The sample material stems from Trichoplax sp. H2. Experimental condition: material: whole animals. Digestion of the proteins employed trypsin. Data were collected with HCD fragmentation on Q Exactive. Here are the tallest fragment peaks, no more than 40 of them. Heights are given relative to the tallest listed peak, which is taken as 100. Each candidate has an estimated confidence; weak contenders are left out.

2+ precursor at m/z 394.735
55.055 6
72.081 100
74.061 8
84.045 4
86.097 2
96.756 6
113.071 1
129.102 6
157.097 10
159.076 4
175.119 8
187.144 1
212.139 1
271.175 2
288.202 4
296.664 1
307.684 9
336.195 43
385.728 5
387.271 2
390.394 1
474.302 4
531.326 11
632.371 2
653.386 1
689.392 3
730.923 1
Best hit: VGTGSVIR
Certainty: confident
Formula: C33H61N11O11; Calculated mass: 787.4552 Da; Cleavages seen: 7 of 7; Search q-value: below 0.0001; Protein match: peptidylprolyl isomerase (TRIADDRAFT_50462, B3S1U6); Position in protein: 53-60
Marked peaks: imm. V 72.081 | y7-H2O++ 336.195 | y5 531.326 | b2 157.097 | y6-H2O++ 307.684 | y1 175.119 | imm. T 74.061 | a2 129.102 | parent-H2O++ 385.728 | internal-GT 159.076 | y4 474.302 | y2 288.202 | y7 689.392 | y3 387.271 | y2-NH3 271.175 | imm. L/I 86.097 | y6 632.371